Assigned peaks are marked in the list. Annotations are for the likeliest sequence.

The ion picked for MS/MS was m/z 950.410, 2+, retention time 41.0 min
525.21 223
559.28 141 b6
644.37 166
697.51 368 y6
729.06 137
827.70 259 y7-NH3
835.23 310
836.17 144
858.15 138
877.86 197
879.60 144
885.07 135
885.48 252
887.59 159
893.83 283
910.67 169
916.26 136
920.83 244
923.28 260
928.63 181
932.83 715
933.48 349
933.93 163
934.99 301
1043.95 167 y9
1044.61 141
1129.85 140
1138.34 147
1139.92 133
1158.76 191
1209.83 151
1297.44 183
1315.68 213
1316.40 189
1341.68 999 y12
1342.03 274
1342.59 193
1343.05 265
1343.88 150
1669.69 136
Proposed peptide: SNDGANPSNQAFNYGMGR
Reliability: 0.60
Other contenders: anything else, probability 0.40
Precursor neutral mass: 1898.805 Da

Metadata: The sample was obtained from Arabidopsis thaliana. The sample: strain: Col-0; material: seedlings; time: 12 days growth; extract: Strep-Tactin affinity purification of TST-AGO1 complexes. For digestion, trypsin was used. The instrument in this experiment was Orbitrap Fusion; ions were fragmented by CID. MS2 resolution: low (0.5 m/z tolerance).